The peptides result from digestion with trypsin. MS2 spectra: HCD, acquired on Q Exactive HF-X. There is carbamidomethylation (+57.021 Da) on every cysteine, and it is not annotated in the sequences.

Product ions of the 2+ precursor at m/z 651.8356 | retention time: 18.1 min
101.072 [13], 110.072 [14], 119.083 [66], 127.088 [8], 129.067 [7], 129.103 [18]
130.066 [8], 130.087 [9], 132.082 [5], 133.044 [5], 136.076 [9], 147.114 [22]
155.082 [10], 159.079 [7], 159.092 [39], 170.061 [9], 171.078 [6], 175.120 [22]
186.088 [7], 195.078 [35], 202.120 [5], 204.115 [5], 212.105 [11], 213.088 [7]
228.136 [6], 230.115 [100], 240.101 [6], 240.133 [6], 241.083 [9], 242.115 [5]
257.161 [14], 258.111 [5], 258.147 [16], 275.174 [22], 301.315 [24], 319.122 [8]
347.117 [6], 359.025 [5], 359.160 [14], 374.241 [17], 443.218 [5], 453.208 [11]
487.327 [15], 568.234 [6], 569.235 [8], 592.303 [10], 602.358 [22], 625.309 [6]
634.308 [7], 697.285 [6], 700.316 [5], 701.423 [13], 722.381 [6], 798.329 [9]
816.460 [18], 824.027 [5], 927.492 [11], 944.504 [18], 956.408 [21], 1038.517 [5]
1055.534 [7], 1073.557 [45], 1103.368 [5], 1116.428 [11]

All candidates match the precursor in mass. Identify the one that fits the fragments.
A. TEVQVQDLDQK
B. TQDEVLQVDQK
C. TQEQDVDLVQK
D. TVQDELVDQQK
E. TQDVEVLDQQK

Which one? C, TQEQDVDLVQK.

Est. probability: 0.99
Ions assigned:
101.072 imm. Q
129.103 y1-H2O+
130.087 y1-NH3+
147.114 y1+
202.120 a2+
212.105 b2-H2O+
213.088 b2-NH3+
228.136 internal-VQ
230.115 b2+
240.101 internal-QE-H2O
257.161 y2-H2O+
258.111 internal-QE
258.147 y2-NH3+
275.174 y2+
359.160 b3+
374.241 y3+
443.218 internal-DVDL
487.327 y4+
592.303 y10-H2O++
602.358 y5+
701.423 y6+
798.329 b7-H2O+
816.460 y7+
927.492 y8-NH3+
944.504 y8+
1055.534 y9-H2O+
1073.557 y9+